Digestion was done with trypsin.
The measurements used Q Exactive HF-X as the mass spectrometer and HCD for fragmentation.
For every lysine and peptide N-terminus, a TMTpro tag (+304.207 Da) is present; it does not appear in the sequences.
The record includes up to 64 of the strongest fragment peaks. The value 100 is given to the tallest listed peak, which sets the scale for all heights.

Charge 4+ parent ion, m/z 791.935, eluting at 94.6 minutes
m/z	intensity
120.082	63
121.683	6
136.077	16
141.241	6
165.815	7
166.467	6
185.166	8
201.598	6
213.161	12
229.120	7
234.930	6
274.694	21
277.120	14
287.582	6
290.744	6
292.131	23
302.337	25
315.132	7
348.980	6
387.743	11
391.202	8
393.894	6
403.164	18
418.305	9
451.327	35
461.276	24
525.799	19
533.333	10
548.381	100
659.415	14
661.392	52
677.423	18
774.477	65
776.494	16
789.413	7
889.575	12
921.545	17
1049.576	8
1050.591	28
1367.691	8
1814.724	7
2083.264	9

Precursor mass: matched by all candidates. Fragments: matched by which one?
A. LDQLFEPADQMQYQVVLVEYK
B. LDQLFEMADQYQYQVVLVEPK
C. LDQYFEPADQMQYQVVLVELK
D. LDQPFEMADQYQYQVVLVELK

LDQLFEMADQYQYQVVLVEPK, labeled B. Count the b and y ions that match: 7 for A, 13 for B, 4 for C and 4 for D.

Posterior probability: 0.99
Marked peaks:
  120.082 immonium F
  136.077 immonium Y
  185.166 internal-VL-CO
  213.161 internal-VL
  229.120 internal-VE
  274.694 y2 2+
  277.120 internal-FE
  292.131 internal-QY
  315.132 internal-ADQ
  391.202 internal-YQV
  418.305 b1
  451.327 y1
  533.333 b2
  548.381 y2
  659.415 y3-H2O
  661.392 b3
  677.423 y3
  774.477 b4
  776.494 y4
  889.575 y5
  921.545 b5
  1050.591 b6
  1367.691 b9